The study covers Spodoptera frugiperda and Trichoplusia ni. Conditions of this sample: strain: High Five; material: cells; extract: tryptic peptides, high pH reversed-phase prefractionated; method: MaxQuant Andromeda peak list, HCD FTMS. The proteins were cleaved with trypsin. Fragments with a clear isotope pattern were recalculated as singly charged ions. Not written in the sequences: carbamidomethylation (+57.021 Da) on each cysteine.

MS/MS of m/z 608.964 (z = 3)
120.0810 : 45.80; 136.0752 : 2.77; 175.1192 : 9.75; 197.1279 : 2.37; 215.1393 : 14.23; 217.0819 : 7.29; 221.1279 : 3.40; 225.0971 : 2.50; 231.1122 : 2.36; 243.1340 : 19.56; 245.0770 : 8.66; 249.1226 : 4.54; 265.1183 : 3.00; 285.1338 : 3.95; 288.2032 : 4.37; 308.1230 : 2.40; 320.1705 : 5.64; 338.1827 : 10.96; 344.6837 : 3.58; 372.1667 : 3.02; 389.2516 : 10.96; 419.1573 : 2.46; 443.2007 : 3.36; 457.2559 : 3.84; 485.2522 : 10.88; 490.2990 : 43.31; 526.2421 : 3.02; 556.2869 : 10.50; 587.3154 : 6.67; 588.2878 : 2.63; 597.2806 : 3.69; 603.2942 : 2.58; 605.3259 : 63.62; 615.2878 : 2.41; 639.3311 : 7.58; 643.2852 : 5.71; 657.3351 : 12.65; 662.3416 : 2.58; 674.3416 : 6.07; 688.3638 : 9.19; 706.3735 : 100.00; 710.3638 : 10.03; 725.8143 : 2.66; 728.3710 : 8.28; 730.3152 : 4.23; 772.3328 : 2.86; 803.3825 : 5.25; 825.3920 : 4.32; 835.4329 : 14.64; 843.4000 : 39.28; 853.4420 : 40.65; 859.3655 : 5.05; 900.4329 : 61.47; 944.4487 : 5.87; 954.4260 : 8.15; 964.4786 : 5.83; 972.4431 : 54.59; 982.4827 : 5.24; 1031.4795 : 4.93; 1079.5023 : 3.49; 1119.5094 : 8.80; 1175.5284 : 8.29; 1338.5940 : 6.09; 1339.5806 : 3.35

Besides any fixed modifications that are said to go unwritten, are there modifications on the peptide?
None to report.

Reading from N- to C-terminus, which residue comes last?
Arginine, i.e. R.

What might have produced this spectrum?
ISHFATADEFTDTTIR
Probability: 99%
Other possibilities: -

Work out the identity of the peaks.
y1 = 175.1192; y2 = 288.2032; y3 = 389.2516; y4 = 490.2990; y5 = 605.3259; y6 = 706.3735; y7 = 853.4420; y8 = 982.4827; b3 = 338.1827; b4 = 485.2522; b5 = 556.2869; b6 = 657.3351; b7 = 728.3710; b8 = 843.4000; b9 = 972.4431; b10 = 1119.5094; y5-H2O = 587.3154; y6-H2O = 688.3638; y6-H2O^2+ = 344.6837; y7-H2O = 835.4329; y8-H2O = 964.4786; y9-H2O = 1079.5023; b3-H2O = 320.1705; b6-H2O = 639.3311; b7-H2O = 710.3638; b8-H2O = 825.3920; b9-H2O = 954.4260; a4 = 457.2559; a9 = 944.4487; prec-NH3^3+ = 603.2942; int(TI-H2O) = 197.1279; int(TI) = 215.1393; int(TD) = 217.0819; int(FT-CO) = 221.1279; int(SH) = 225.0971; int(FT-H2O) = 231.1122; int(DE) = 245.0770; int(FT) = 249.1226; int(HF) = 285.1338; int(SHF) = 372.1667; int(SHFA) = 443.2007; immonium F = 120.0810

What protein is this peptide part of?
Lachesin (LOC113498592, A0A7E5W1F8, Trichoplusia ni), residues 274 to 289.